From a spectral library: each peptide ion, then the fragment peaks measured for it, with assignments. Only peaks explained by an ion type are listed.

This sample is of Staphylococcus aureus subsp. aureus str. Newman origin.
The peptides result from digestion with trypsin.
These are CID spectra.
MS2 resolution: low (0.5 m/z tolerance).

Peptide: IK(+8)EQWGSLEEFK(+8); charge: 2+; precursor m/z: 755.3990
250.28 7 b2
302.23 15 y2
379.34 20 b3
413.32 8 y3-H2O
560.38 9 y4
673.49 7 y5
676.44 9 b5-NH3
690.13 7 y11-H2O 2+
693.59 16 b5
698.99 86 y11 2+
742.55 19 y6-H2O
743.45 21 y6-NH3
746.27 42 p-H2O 2+
817.56 70 y7
818.58 10 y7 isotope
950.70 13 b8
1003.66 62 y8
1004.69 16 y8 isotope
1079.72 15 b9
1114.75 17 y9-NH3
1131.76 31 y9
1132.71 11 y9 isotope
1208.82 31 b10
1209.83 7 b10 isotope
1242.80 19 y10-H2O
1260.68 100 y10
1261.72 27 y10 isotope
1355.94 13 b11
Conf.: 99%

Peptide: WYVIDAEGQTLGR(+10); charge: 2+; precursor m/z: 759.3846
322.16 18 a2
350.14 24 b2
449.27 27 b3
456.44 10 y4
641.44 32 y6
677.48 12 b5
750.12 32 p-H2O 2+
770.46 23 y7
841.53 27 y8
877.44 11 b7
956.75 100 y9
957.63 28 y9 isotope
1069.60 49 y10
1168.74 45 y11
1276.80 8 b11
Conf.: 99%

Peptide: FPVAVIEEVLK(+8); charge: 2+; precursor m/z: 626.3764
245.05 12 b2
268.25 10 y2
344.25 12 b3
367.32 6 y3
387.28 10 a4
415.31 17 b4
486.37 11 a5
496.46 15 y4
497.37 4 y4 isotope
514.32 20 b5
515.26 5 b5 isotope
552.87 85 y10 2+
607.50 7 y5-H2O
608.40 18 y5-NH3
617.13 10 p-H2O 2+
738.52 75 y6
739.71 4 y6 isotope
837.57 73 y7
838.62 5 y7 isotope
885.54 5 b8
908.64 100 y8
909.60 5 y8 isotope
984.60 6 b9
1007.71 59 y9
1008.75 3 y9 isotope
1097.60 3 b10
1104.85 5 y10
Conf.: 99%

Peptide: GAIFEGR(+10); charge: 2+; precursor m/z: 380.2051
129.09 3 b2
214.09 2 a3
242.10 28 y2 or b3
316.15 73 y5 2+
361.24 3 a4
389.18 3 b4
518.27 100 y4
519.10 1 y4 isotope
631.36 19 y5
Conf.: 99%

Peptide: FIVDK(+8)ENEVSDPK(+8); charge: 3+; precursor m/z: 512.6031
233.12 13 a2
252.15 14 y2
261.10 10 b2
389.93 3 y7-H2O 2+
492.19 3 b8 2+
541.78 4 b9 2+
553.35 2 y5
588.89 5 y10 2+
629.52 3 y11-H2O 2+
633.97 9 b11-H2O 2+
638.28 100 y11 2+
642.77 39 b11 2+
694.77 4 y12 2+
925.47 3 y8
983.54 2 b8
Conf.: 99%

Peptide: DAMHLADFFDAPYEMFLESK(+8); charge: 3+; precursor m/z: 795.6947
484.41 15 y4
576.29 100 y9 2+
582.34 42 b10 2+
611.75 33 y10 2+
617.86 29 b11 2+
631.34 28 y5
639.29 12 b6
666.40 14 b12 2+
747.84 13 b13 2+
762.52 16 y6
877.98 14 b15 2+
891.55 11 y7
901.48 28 b8
951.54 23 b16 2+
1008.01 41 b17 2+
1048.60 22 b9
1049.56 12 b9 isotope
1054.56 25 y8
1072.63 29 b18 2+
1116.17 19 b19 2+
1151.62 89 y9
1163.54 26 b10
1234.59 65 b11
1337.61 11 y11
Conf.: 99%